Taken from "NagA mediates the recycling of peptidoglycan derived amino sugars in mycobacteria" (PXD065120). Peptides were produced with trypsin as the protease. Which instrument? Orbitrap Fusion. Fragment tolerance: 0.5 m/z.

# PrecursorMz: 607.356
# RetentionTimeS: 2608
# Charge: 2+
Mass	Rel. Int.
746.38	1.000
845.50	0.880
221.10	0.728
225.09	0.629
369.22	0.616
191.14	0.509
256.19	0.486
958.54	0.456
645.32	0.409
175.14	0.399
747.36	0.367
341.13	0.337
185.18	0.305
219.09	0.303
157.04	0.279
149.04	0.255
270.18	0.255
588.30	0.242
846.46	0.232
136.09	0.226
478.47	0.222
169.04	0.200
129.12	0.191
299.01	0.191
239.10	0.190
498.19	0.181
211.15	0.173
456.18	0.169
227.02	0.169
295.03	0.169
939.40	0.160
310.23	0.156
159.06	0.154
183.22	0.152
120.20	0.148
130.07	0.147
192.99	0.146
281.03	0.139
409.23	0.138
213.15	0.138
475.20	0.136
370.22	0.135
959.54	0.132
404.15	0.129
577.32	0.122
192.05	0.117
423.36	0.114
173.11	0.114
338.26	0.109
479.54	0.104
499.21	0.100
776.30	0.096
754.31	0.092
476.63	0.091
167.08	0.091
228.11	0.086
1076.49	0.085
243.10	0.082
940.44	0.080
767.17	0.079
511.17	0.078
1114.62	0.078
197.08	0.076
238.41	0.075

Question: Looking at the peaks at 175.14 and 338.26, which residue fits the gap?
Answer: The separation is 163.12, consistent with tyrosine (Y) at residue mass 163.06.

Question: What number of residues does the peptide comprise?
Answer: 11 residues.

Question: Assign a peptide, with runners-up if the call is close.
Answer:
1) VGVLVTGIHYR - 99%

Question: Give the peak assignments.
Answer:
m/z 175.14: y_1
m/z 338.26: y_2
m/z 475.20: y_3
m/z 588.30: y_4
m/z 645.32: y_5
m/z 746.38: y_6
m/z 845.50: y_7
m/z 423.36: y_7++
m/z 958.54: y_8
m/z 1114.62: y_10
m/z 157.04: b_2
m/z 256.19: b_3
m/z 369.22: b_4
m/z 129.12: a_2
m/z 136.09: imm. Y
m/z 370.22: b_4 M+1
m/z 747.36: y_6 M+1
m/z 846.46: y_7 M+1
m/z 959.54: y_8 M+1

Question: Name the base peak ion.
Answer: For m/z 746.38, the assignment is y_6: the last 6 residues (TGIHYR), charge 1+.

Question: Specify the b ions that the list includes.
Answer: b2, b3 and b4.